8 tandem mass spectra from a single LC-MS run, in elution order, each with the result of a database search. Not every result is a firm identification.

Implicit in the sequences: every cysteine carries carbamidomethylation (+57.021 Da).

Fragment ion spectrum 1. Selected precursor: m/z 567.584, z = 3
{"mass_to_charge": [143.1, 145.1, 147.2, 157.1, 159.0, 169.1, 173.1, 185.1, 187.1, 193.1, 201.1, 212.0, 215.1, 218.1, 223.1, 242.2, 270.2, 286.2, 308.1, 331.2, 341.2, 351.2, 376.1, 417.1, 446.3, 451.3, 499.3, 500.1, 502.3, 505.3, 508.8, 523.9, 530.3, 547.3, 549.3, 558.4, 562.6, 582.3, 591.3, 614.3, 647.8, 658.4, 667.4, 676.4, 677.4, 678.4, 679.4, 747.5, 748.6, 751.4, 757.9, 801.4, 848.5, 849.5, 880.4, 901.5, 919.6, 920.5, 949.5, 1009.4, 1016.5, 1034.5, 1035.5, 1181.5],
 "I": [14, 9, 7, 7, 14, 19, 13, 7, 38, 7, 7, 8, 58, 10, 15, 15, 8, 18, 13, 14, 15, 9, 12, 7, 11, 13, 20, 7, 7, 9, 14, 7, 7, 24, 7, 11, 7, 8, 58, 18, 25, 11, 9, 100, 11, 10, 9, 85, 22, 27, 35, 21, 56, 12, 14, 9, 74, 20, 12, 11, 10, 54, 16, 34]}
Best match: VSYGIGDEEHDQEGR(+10)
Match confidence: 0.99
Elemental formula: C63[13C]6H103N17[15N]4O29
Cleavages seen: 13 of 14
Source protein: DNA repair nuclease/redox regulator APEX1 (APEX1, P27695)
Residues: 142-156
Matched peaks:
  169.1 b2-H2O
  185.1 y1
  187.1 b2
  242.2 y2
  451.3 y12^3
  499.3 y4
  502.3 b5-H2O
  505.3 y8^2
  549.3 a6
  562.6 y9^2
  582.3 y10-H2O^2
  591.3 y10^2
  614.3 y5
  647.8 y11^2
  667.4 y12-H2O^2
  676.4 y12^2
  751.4 y6
  757.9 y13^2
  801.4 y14^2
  880.4 y7
  1009.4 y8
  1181.5 y10

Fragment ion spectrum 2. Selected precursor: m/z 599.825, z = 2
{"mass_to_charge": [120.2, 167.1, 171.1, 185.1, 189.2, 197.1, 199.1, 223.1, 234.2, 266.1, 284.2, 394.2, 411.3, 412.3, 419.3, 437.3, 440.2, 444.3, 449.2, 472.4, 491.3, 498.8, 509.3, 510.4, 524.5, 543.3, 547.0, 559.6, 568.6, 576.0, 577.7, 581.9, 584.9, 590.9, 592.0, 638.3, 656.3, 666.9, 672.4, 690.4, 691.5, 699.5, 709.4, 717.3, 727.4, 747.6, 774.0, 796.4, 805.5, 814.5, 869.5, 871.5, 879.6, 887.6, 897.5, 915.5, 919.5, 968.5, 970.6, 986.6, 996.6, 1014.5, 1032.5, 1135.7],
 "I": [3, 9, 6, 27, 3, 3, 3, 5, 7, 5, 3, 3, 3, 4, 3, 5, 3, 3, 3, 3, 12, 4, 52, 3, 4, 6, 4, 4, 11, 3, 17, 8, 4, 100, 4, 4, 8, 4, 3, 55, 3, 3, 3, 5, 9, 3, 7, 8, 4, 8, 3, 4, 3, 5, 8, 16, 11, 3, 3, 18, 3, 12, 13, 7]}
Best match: R(+10)LNDFASTVR(+10)
Match confidence: 0.99
Elemental formula: C38[13C]12H83N9[15N]8O16
Cleavages seen: 9 of 9
Source protein: Cytochrome c oxidase subunit 5A, mitochondrial (COX5A, P20674)
Residues: 98-107
Matched peaks:
  120.2 imm(F)
  167.1 y1-H2O
  185.1 y1
  284.2 y2
  394.2 b3
  472.4 y4
  491.3 b4-H2O
  509.3 b4
  510.4 b4 M+1
  543.3 y5
  590.9 precursor-H2O^2
  638.3 b5-H2O
  656.3 b5
  672.4 y6-H2O
  690.4 y6
  691.5 y6 M+1
  709.4 b6-H2O
  727.4 b6
  796.4 b7-H2O
  805.5 y7
  814.5 b7
  897.5 b8-H2O
  915.5 b8
  919.5 y8
  986.6 a9
  996.6 b9-H2O
  1014.5 b9
  1032.5 y9

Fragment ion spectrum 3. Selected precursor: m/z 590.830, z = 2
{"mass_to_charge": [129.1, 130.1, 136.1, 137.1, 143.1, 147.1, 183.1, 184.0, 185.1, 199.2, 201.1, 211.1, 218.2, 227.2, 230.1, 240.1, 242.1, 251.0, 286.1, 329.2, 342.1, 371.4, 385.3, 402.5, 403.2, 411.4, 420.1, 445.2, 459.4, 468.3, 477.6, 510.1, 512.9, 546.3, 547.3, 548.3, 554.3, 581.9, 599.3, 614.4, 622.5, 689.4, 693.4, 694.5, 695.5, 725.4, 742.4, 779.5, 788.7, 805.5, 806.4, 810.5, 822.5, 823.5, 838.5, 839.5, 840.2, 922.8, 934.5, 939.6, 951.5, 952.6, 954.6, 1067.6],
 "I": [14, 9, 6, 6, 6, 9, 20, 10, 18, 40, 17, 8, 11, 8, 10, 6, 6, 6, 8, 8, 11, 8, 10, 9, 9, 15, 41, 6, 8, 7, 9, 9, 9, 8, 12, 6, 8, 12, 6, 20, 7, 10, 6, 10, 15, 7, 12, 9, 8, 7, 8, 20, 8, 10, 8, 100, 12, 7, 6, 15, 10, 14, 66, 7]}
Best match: LIDPQTQVTR(+10)
Match confidence: 0.99
Elemental formula: C44[13C]6H87N11[15N]4O17
Cleavages seen: 8 of 9
Source protein: DCC-interacting protein 13-alpha (APPL1, Q9UKG1)
Residues: 554-563
Matched peaks:
  185.1 y1
  199.2 a2
  227.2 b2
  286.1 y2
  342.1 b3
  385.3 y3
  411.4 a4 or y7-H2O^2
  420.1 y7^2
  581.9 precursor-H2O^2
  614.4 y5
  725.4 y6-NH3
  742.4 y6
  779.5 b7-NH3
  822.5 y7-NH3
  839.5 y7
  954.6 y8
  1067.6 y9

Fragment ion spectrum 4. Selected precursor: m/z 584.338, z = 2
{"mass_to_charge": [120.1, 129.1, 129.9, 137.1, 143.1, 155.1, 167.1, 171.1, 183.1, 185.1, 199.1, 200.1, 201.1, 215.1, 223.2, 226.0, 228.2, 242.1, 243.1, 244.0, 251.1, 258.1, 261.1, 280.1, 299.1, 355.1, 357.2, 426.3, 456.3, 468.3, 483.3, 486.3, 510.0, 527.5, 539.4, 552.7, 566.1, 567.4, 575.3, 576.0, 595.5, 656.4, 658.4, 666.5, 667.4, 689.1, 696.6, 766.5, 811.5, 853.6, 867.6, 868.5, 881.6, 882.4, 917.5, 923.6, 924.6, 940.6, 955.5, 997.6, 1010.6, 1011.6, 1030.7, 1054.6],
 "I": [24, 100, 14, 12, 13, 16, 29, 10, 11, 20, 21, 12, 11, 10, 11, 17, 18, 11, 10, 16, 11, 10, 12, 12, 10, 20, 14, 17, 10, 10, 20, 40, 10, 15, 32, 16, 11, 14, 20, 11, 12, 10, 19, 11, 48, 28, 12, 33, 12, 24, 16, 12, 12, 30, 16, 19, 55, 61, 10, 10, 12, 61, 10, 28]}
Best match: LNSSVQLAGLR(+10)
Match confidence: 0.99
Elemental formula: C43[13C]6H88N12[15N]4O16
Cleavages seen: 9 of 10
Source protein: Armadillo repeat-containing X-linked protein 3 (ARMCX3, Q9UH62)
Residues: 216-226
Matched peaks:
  167.1 y1-H2O
  185.1 y1
  228.2 b2
  355.1 y3
  426.3 y4
  483.3 b5-H2O
  539.4 y5
  575.3 precursor-H2O^2
  667.4 y6
  766.5 y7
  853.6 y8
  940.6 y9
  1054.6 y10

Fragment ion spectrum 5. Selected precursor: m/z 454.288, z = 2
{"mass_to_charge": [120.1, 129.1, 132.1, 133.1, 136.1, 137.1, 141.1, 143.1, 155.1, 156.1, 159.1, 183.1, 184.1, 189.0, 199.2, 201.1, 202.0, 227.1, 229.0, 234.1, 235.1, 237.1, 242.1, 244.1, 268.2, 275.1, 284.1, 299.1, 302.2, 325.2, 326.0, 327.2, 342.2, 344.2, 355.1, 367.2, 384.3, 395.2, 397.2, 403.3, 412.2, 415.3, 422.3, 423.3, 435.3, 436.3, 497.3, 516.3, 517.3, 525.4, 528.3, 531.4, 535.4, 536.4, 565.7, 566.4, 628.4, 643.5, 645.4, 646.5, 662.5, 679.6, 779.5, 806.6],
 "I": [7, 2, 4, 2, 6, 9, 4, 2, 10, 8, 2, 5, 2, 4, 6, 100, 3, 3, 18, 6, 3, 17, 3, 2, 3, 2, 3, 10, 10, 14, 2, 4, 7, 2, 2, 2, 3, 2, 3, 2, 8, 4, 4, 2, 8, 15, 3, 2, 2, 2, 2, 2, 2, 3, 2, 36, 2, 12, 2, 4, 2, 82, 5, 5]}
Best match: DILLQGLK(+8)
Match confidence: 0.99
Elemental formula: C35[13C]6H74N8[15N]2O12
Cleavages seen: 6 of 7
Source protein: Serine/threonine-protein kinase VRK1 (VRK1, Q99986)
Residues: 322-329
Matched peaks:
  137.1 y1-H2O
  155.1 y1
  201.1 a2
  227.1 y4^2
  229.0 b2
  268.2 y2
  325.2 y3
  342.2 b3
  435.3 y4-H2O
  436.3 y4-NH3
  566.4 y5
  679.6 y6

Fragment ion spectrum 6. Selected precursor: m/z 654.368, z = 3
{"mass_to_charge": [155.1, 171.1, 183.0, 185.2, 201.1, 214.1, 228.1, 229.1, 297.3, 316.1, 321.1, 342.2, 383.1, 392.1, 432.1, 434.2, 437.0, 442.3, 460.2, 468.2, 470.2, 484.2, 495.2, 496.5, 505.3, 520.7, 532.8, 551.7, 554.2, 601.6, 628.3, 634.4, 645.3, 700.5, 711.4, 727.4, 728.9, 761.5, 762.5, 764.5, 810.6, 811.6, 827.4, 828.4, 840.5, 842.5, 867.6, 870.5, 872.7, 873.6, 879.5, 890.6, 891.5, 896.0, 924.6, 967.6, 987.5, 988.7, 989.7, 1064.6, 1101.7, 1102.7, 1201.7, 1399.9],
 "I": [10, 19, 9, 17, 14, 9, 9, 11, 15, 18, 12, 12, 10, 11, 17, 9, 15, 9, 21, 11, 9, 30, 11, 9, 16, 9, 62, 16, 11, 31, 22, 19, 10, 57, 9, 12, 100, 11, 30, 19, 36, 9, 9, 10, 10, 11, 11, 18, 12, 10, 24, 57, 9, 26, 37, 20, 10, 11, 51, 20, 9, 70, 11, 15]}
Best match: LGGNYGPTVLVQQEALK(+8)R(+10)
Match confidence: 0.99
Elemental formula: C74[13C]12H143N19[15N]6O26
Cleavages seen: 13 of 17
Source protein: Branched-chain-amino-acid aminotransferase, mitochondrial (BCAT2, O15382)
Residues: 230-247
Matched peaks:
  171.1 b2
  185.2 y1
  228.1 b3
  342.2 b4
  434.2 y3
  505.3 b5 or y4
  551.7 y9^2
  601.6 y10^2
  634.4 y5
  700.5 y12^2
  728.9 b14^2 or y13^2
  762.5 y6
  764.5 b15^2
  810.6 y14^2
  842.5 b9-NH3
  867.6 y15^2
  890.6 y7
  891.5 y7 M+1
  896.0 y16^2
  924.6 y17^2
  989.7 y8
  1102.7 y9
  1201.7 y10
  1399.9 y12

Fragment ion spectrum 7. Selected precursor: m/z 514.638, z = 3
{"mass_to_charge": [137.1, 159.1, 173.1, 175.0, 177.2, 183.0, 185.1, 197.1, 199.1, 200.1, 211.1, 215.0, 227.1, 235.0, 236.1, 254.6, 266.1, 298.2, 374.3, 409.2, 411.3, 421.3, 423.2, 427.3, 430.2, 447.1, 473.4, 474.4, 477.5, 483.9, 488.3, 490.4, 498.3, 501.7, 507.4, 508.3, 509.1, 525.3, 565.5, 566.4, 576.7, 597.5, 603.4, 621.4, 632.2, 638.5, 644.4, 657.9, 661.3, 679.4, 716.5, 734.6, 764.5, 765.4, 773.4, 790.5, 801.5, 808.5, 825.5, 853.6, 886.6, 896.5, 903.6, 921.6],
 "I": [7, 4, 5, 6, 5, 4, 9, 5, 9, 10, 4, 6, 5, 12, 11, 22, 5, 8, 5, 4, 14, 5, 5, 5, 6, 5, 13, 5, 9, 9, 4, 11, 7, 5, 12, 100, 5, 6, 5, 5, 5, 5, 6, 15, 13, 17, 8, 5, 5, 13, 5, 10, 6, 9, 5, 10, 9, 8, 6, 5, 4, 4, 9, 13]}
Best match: ELK(+8)ENGELLPILR(+10)
Match confidence: 0.99
Elemental formula: C56[13C]12H118N12[15N]6O21
Cleavages seen: 5 of 12
Source protein: Glutaredoxin-3 (GLRX3, O76003)
Residues: 320-332
Matched peaks:
  185.1 y1
  215.0 a2
  254.6 b4^2 or y4^2
  298.2 y2
  411.3 y3
  490.4 y4-H2O
  508.3 y4 or b4
  566.4 b10^2
  603.4 y5-H2O
  621.4 y5
  661.3 b6-H2O
  679.4 b6 or b12^2
  734.6 y6
  808.5 b7
  921.6 b8

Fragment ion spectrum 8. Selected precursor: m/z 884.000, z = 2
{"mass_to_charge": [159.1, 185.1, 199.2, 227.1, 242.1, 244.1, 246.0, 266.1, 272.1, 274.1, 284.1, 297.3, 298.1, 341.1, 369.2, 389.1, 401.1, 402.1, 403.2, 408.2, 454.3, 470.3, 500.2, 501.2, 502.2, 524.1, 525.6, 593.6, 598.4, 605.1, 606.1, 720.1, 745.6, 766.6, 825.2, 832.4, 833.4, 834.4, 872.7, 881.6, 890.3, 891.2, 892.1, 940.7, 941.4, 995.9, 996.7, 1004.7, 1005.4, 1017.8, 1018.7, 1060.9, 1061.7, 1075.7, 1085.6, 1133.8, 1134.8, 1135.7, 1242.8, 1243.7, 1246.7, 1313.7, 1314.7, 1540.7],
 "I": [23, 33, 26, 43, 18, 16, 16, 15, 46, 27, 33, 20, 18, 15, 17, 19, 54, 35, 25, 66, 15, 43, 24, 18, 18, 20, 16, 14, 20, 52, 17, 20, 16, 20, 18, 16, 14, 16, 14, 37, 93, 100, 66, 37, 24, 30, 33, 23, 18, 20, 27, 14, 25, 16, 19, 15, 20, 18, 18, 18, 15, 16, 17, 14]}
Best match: ILGLGDLGVYGMGIPVGK(+8)
Match confidence: 0.55
Matched peaks:
  199.2 a2
  227.1 b2
  266.1 b3-H2O
  284.1 b3
  369.2 a4
  408.2 y4
  454.3 b5
  766.6 y8
  1085.6 y11
  1246.7 b13
  1313.7 y13
  1540.7 y16

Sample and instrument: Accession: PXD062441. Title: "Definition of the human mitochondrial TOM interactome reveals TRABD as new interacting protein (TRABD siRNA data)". The sample originates from Homo sapiens. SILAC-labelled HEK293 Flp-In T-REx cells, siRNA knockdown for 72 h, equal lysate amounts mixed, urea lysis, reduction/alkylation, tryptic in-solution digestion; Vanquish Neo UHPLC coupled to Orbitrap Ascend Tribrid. The sample: strain: HEK293 Flp-In T-REx; material: whole cell lysate; medium: SILAC DMEM high glucose with 10% dialyzed FBS; time: 72 h after siRNA transfection; silac mix: TRABD siRNA versus non-targeting siRNA. Proteolysis was carried out with trypsin. Instrument: Orbitrap Ascend; fragmentation: HCD. Fragment masses are of low resolution, good to about 0.5 m/z.